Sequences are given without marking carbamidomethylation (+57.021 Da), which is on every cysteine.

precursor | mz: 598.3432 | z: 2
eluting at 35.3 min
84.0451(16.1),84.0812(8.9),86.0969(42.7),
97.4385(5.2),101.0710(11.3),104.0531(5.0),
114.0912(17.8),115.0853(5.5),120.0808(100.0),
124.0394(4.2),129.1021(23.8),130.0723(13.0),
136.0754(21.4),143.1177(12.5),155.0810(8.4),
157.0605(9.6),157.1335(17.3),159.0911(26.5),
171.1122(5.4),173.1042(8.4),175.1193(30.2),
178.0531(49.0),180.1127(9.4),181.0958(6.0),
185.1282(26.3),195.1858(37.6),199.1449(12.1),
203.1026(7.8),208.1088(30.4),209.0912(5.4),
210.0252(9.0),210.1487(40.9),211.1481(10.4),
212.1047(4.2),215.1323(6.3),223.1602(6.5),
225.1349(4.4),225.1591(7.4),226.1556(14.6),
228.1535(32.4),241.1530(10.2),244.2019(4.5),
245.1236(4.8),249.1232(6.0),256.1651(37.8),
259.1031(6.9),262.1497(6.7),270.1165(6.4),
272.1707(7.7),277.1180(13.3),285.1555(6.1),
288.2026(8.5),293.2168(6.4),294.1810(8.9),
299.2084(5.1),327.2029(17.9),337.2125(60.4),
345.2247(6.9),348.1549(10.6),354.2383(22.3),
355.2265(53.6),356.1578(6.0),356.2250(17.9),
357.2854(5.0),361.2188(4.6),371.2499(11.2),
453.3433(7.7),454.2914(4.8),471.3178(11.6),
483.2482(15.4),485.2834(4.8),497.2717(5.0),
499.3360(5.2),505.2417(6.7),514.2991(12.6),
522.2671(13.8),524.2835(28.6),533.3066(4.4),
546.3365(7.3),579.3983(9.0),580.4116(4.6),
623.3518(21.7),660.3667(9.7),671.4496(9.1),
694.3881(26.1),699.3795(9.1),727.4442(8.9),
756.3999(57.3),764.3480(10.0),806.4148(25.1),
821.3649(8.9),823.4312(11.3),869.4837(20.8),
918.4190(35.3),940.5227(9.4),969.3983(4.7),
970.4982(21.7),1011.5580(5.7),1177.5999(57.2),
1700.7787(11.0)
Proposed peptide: ALAALGGQPEIR (0.99)
Mods: none
Molecular formula: C52H90N16O16
Monoisotopic mass: 1194.6721 Da
Intensity explained: 21%
Measured neutral mass: 1194.672 Da
Order not fixed by the main ion series: A1-L2, G7-Q8, P9-E10
Assignments: 175.1193: y1 +R, 288.2026: y2 +I, 514.2991: y4 +PE, 699.3795: y6 +GQ, 756.3999: y7 +G, 869.4837: y8 +L, 940.5227: y9 +A, 1011.5580: y10 +A, 185.1282: b2 +AL, 256.1651: b3 +A, 327.2029: b4 +A, 497.2717: y4-NH3, 157.1335: a2, 299.2084: a4, 84.0451: imm. E-H2O, 86.0969: imm. L/I, 101.0710: imm. Q
Probable second peptide in the scan: QPFEAVYVSR/2 at m/z 598.31, with 262.1497: y2, 361.2188: y3, 524.2835: y4, 623.3518: y5, 694.3881: y6, 823.4312: y7, 970.4982: y8

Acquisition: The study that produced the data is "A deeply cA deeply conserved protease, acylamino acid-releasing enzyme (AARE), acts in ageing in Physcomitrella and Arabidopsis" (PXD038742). Sample conditions: organism: Physcomitrella patens. Digestion protease: trypsin. The data come from Q Exactive.